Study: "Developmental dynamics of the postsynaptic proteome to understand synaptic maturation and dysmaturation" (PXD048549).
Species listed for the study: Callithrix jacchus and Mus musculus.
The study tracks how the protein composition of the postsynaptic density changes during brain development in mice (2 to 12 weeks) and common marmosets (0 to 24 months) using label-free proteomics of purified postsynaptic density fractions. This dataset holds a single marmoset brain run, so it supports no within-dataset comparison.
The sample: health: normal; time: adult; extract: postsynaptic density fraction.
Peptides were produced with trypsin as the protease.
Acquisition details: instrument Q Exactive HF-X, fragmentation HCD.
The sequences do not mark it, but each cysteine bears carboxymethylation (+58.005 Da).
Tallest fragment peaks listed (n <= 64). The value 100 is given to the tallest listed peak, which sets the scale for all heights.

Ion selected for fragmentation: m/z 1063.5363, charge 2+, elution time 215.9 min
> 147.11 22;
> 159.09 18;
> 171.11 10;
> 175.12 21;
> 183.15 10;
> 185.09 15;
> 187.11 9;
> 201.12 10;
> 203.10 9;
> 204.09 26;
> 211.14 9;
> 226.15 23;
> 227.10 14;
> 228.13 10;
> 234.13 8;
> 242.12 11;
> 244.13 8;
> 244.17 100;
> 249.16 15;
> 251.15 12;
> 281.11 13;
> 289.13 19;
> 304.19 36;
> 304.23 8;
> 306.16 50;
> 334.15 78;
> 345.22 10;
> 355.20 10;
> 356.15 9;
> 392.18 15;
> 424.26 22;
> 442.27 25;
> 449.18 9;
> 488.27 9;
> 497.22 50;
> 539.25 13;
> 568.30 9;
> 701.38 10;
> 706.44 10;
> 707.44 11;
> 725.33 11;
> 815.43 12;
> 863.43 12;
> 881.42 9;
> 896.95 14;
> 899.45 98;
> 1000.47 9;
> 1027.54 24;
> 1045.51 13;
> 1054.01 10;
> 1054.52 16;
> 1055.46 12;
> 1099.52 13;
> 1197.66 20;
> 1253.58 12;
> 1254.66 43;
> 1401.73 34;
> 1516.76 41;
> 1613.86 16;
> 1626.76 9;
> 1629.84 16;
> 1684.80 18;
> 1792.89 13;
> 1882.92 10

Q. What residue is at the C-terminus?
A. The residue is lysine (K).

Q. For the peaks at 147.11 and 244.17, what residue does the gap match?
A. Gap of 97.06 observed, consistent with residue mass 97.05 for proline (P).

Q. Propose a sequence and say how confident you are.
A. WFYIDFGGLKPSGSEPTPK, probability 99%

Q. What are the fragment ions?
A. y_1 147.11; y_2 244.17; y_3 345.22; y_4 442.27; y_9 899.45; y_10 1027.54; y_12 1197.66; y_13 1254.66; y_14 1401.73; y_14²⁺ 701.38; y_15 1516.76; y_16 1629.84; y_16²⁺ 815.43; y_17 1792.89; y_17²⁺ 896.95; b_2 334.15; b_3 497.22; b_5 725.33; b_9 1099.52; b_15 1684.80; b_17 1882.92; y_2-H2O 226.15; y_4-H2O 424.26; y_9-H2O 881.42; a_2 306.16; prec-H2O²⁺ 1054.52; int. GL 171.11; int. PS 185.09; int. EP 227.10; int. GGL 228.13; int. PSG 242.12; int. YID 392.18; int. FYID 539.25; Imm-W 159.09

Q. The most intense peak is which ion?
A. mz=244.17; ion=y_2; description=the last 2 residues (PK), charge 1+

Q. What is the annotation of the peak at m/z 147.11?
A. At m/z 147.11 the ion is y_1, which denotes the last residue (K), charge 1+.